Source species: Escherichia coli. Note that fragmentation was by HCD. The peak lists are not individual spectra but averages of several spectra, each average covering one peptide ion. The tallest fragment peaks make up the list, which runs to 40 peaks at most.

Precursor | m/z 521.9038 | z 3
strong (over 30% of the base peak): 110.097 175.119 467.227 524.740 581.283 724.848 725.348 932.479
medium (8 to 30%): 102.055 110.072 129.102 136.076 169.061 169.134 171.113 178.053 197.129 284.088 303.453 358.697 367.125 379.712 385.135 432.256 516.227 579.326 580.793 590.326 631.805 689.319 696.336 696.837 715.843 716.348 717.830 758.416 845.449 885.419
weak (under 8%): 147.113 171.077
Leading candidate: EGDTLDC[Carbamidomethyl]RQWQR (99%)
Mods: carbamidomethylation on C7
Formula: C63H98N22O23S
Monoisotopic mass: 1562.6896 Da
Intensity explained: 36%
Order not shown by the fragments: C7-Q11
Fragment ions: 102.055 [a1] | 169.061 [b2-H2O] | 175.119 [y1] | 284.088 [b3-H2O] | 385.135 [b4-H2O] | 467.227 [y6(2+)] | 516.227 [b5] | 524.740 [y7(2+)] | 581.283 [y8(2+)] | 631.805 [y9(2+)] | 689.319 [y10(2+)] | 717.830 [y11(2+)]